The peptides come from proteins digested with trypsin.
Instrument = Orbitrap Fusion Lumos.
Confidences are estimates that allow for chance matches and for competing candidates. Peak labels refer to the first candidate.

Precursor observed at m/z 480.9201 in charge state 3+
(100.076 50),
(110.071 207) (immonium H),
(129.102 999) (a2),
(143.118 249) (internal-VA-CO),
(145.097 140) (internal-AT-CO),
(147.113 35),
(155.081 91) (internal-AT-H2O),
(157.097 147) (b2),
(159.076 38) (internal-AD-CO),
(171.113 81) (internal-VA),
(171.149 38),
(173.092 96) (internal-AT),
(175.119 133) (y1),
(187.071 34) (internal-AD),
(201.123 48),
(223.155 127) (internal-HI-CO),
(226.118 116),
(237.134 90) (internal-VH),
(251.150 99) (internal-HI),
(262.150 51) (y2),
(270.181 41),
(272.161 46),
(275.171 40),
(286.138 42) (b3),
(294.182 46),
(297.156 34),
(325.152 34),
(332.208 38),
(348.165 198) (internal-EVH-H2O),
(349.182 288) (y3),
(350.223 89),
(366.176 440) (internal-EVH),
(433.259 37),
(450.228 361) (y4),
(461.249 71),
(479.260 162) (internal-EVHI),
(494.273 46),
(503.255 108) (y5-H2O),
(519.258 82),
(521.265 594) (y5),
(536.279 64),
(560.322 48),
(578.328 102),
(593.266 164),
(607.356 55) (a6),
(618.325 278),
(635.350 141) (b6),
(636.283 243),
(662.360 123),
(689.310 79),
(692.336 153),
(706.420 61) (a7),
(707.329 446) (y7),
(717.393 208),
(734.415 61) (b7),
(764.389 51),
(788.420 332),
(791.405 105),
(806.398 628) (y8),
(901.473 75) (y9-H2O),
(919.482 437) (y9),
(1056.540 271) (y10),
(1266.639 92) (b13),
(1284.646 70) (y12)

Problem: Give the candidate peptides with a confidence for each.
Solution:
* GVEVHIVADATSSR, probability 99%

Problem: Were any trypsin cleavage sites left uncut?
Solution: Missed sites: 0.

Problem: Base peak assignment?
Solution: The ion at m/z 129.102 is a2, corresponding to the first 2 residues (GV), charge 1+, minus CO.

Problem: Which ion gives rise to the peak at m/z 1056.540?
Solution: m/z 1056.540 is identified as y10, representing the last 10 residues (HIVADATSSR), charge 1+.